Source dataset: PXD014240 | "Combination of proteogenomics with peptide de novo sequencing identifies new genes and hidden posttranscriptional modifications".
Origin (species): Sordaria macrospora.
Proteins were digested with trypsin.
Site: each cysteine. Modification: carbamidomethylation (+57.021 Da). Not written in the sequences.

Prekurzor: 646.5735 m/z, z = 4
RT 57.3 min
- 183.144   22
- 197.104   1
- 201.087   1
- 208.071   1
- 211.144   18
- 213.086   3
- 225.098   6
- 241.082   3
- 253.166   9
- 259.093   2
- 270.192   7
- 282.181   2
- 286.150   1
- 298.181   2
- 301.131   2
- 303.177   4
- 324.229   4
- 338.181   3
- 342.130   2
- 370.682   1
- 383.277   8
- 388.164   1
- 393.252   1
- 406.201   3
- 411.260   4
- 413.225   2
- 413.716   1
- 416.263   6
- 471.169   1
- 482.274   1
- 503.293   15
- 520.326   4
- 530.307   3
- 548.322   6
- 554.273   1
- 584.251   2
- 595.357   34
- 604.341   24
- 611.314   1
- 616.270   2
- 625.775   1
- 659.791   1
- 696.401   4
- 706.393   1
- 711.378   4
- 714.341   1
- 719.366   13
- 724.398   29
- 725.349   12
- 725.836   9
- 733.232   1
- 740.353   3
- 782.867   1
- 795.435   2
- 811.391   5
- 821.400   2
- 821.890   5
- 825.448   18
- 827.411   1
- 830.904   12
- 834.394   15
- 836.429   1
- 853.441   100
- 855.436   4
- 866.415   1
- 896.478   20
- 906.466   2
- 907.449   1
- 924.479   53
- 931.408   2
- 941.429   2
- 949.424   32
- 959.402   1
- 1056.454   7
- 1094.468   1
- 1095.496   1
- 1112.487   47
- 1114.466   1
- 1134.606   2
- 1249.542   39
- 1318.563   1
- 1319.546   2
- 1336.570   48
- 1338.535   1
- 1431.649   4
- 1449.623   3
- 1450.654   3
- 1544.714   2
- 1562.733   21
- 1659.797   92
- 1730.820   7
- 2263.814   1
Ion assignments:
mz,ion
853.441,b7+
1659.797,y14+
924.479,b8+
1336.570,y11+
1112.487,y9+
1249.542,y10+
595.357,b5+
949.424,y8+
724.398,b6+
604.341,y5+
1562.733,y13+
896.478,a8+
825.448,a7+
211.144,internal LP
834.394,y7+
503.293,y4+
719.366,y6+
253.166,b2-NH3+
383.277,b3+
1730.820,y15+
270.192,b2+
548.322,internal PLLSH
225.098,internal SH
416.263,y3+
821.890,y14-NH3++
711.378,internal PLLSHY
324.229,internal PLL
303.177,y2+
1431.649,y12-H2O+
696.401,a6+
411.260,internal PLLS
338.181,internal LSH
213.086,internal PD
241.082,internal EE-H2O
616.270,y10-H2O++
342.130,internal PDE
821.400,y14-H2O++
298.181,b5++
906.466,b8-H2O+
259.093,internal EE
301.131,internal HY
282.181,internal APL
1319.546,y11-NH3+
1544.714,y13-H2O+
931.408,y8-H2O+
1134.606,b10+
907.449,b8-NH3+
1094.468,y9-H2O+
1318.563,y11-H2O+
286.150,y2-NH3+
471.169,internal PDEE
659.791,y11-H2O++
197.104,internal SH-CO
201.087,internal EA
388.164,internal SHY
482.274,internal RLPD
706.393,b6-H2O+
Candidates:
* IRLPDEEAPLLSHYDDDTSLQR, 0.99
Formula: C111H175N31O40 | Error: +1.4 ppm | Bond coverage: 18 of 21 | Protein's organism: Sordaria macrospora